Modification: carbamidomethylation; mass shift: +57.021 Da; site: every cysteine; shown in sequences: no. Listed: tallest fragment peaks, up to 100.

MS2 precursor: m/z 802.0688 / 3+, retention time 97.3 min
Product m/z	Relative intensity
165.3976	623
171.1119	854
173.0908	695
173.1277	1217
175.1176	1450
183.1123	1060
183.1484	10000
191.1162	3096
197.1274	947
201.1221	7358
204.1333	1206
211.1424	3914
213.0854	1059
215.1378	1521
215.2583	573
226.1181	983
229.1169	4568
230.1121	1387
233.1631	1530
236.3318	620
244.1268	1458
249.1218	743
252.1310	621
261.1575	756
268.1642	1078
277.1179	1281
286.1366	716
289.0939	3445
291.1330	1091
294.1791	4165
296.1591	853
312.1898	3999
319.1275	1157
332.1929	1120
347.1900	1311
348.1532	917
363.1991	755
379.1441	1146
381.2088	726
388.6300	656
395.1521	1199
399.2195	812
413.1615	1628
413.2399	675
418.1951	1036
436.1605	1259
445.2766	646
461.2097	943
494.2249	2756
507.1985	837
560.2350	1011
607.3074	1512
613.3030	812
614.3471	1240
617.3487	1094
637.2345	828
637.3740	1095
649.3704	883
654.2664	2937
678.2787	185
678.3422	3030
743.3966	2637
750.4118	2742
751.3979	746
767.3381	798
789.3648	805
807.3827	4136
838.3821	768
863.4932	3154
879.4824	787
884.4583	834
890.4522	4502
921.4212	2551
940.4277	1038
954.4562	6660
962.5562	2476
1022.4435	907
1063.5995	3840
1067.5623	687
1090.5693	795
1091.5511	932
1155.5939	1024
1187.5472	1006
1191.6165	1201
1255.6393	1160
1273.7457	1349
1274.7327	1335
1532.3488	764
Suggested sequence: AFCQFIATPITSLFEAIM[Oxidation]AEK
Probability correct: 99%
Molecular formula: C110H170N24O32S2
Matched intensity: 37%
Backbone bonds with an ion: 12 of 20
Organism: Phaeodactylum tricornutum
Neutral mass: 2403.185 Da
Order taken from the database: A1-C3, T8-I10, T11-L13, A19-K21
Marked peaks: 191.1162 = a2 | 294.1791 = internal TPI-H2O | 312.1898 = internal TPI | 332.1929 = internal FIA | 347.1900 = y3 | 348.1532 = internal FEA | 379.1441 = b3 | 399.2195 = internal PITS | 413.2399 = internal TPIT | 436.1605 = internal FCQ | 494.2249 = y4 | 507.1985 = b4 | 607.3074 = y5 | 614.3471 = y6-CH4SO | 637.2345 = b5-NH3 | 654.2664 = b5 | 678.3422 = y6 | 767.3381 = b6 | 789.3648 = y7-H2O | 807.3827 = y7 | 838.3821 = b7 | 890.4522 = y8-CH4SO | 921.4212 = b8-H2O | 954.4562 = y8 | 1090.5693 = y10-CH4SO | 1191.6165 = y11-CH4SO | 1255.6393 = y11

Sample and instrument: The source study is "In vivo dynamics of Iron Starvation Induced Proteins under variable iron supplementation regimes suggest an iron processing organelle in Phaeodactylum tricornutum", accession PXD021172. The sample originates from Phaeodactylum tricornutum. The sample: material: cells. Peptides were generated by digestion with trypsin. The mass spectrometer used for acquisition was Q Exactive Plus.